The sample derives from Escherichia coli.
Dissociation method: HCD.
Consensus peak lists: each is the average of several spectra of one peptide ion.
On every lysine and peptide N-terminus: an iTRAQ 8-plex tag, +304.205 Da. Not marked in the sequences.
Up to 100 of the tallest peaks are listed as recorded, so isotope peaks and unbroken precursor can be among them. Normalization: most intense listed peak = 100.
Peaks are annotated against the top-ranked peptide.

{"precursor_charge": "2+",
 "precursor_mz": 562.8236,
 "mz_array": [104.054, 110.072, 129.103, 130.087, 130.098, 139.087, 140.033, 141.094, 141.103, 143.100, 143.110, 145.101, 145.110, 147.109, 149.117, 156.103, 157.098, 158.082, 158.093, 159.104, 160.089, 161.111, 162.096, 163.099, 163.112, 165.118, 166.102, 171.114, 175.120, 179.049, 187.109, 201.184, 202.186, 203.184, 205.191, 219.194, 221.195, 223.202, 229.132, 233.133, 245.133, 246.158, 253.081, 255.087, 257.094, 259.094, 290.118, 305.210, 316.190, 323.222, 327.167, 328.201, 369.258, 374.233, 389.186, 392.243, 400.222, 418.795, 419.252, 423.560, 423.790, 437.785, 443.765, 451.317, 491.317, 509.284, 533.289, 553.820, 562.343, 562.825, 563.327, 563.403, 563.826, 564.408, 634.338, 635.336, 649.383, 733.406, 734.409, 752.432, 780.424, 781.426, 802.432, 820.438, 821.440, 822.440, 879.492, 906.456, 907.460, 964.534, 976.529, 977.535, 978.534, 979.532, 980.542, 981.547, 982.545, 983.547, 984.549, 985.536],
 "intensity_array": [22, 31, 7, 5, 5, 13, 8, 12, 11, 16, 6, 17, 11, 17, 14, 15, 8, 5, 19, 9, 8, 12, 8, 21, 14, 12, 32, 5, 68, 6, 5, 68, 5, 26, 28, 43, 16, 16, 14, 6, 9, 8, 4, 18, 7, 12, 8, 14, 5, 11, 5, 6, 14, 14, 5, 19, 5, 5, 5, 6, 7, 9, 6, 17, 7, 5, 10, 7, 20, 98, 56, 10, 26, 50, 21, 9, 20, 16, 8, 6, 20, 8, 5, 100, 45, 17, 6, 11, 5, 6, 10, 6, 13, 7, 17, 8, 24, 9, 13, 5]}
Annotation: Imm-M (104.05), y1-NH3 (158.09), y1 (175.12), y2-NH3 (229.13), y2 (246.16), TGM internal (290.12), whole tag (305.21), y3-NH3 (328.20), VTGM internal (389.19), b1 (392.24), b2 (491.32), y5 (533.29), precursor-H2O^2 (553.82), precursor^2 (562.83), precursor^2 isotope (563.33), precursor^2 2nd isotope (563.83), y6 (634.34), y6 isotope (635.34), b4 (649.38), y7 (733.41), y7 isotope (734.41), a5 (752.43), b5 (780.42), b5 isotope (781.43), b6 (879.49)
Peptide call: SVTGMVAR 0.99
Mods: only the fixed ones | Backbone bonds with an ion: 7 of 7 | From protein: Phosphoribosylformylglycinamidine synthase (purL, P15254) | Location: 659-666